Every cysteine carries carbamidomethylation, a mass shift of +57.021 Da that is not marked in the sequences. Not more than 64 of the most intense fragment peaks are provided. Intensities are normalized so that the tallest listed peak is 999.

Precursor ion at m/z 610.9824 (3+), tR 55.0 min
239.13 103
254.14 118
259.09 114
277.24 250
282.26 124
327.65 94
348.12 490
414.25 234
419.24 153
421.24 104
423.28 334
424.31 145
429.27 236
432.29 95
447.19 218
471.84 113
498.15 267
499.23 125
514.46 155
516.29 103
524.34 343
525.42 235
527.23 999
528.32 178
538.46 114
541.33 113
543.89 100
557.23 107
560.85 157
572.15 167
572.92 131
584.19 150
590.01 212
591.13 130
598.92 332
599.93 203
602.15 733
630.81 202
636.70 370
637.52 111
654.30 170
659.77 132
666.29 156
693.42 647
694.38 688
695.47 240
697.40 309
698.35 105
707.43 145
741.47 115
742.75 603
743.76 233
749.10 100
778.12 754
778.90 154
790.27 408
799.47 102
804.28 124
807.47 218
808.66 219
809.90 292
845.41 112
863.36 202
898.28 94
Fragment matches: 541.33 y_5, 654.30 y_6, 514.46 y_9++, 572.15 y_10++, 636.70 y_11++, 742.75 y_13++, 778.12 y_14++, 277.24 b_2, 348.12 b_3, 447.19 b_4, 804.28 b_7, 259.09 b_2-H2O, 429.27 b_4-H2O
Peptide: M[Oxidation]EAVIEDPYILIHSGK [almost certain, 99%]
Precursor mass error: +1.1 ppm
Backbone bonds with an ion: 8 of 15
Precursor neutral mass: 1829.925 Da
Order not fixed by the main ion series: M1-E2, P8-I10, I12-K16

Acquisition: Material from Cutibacterium granulosum DSM 20700 was analysed. enzyme=trypsin. Instrument: Orbitrap Fusion Lumos (fragmentation by CID). Fragment m/z values are accurate only to about 0.5.